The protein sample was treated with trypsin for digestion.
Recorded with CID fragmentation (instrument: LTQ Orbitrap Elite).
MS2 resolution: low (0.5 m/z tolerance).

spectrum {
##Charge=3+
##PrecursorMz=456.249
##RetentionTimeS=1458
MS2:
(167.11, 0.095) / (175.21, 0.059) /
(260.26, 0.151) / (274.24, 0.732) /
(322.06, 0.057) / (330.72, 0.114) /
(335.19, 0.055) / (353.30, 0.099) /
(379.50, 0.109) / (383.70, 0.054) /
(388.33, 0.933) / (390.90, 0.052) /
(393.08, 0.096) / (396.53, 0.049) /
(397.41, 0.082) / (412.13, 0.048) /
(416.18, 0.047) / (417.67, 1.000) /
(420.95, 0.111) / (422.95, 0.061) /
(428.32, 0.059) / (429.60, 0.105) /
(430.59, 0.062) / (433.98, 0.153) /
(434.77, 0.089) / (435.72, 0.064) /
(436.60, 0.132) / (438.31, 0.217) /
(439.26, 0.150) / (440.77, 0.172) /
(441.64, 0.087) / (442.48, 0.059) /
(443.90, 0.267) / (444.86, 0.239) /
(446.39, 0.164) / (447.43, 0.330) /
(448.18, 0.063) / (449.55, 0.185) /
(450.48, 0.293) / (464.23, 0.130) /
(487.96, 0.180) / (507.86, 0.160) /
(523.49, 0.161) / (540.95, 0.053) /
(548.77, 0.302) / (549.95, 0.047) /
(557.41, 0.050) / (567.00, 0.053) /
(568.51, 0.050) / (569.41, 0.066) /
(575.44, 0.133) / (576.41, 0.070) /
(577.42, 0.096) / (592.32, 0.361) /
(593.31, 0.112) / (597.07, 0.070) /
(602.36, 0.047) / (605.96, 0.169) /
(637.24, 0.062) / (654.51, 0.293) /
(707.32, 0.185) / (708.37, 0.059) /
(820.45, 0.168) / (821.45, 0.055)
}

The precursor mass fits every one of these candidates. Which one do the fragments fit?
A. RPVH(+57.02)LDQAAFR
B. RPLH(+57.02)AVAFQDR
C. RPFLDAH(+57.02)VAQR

Candidate A. Matched b and y fragment ions: 17 for A, 4 for B and 5 for C.

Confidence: 0.85
Peaks accounted for: 175.21 [y1], 393.08 [y3], 464.23 [y4], 592.32 [y5], 707.32 [y6], 820.45 [y7], 507.86 [y8²⁺], 557.41 [y9²⁺], 605.96 [y10²⁺], 353.30 [b3], 274.24 [b4²⁺], 330.72 [b5²⁺], 388.33 [b6²⁺], 487.96 [b8²⁺], 523.49 [b9²⁺], 335.19 [b3-H2O], 450.48 [prec-H2O³⁺], 593.31 [y5 13C], 708.37 [y6 13C], 821.45 [y7 13C]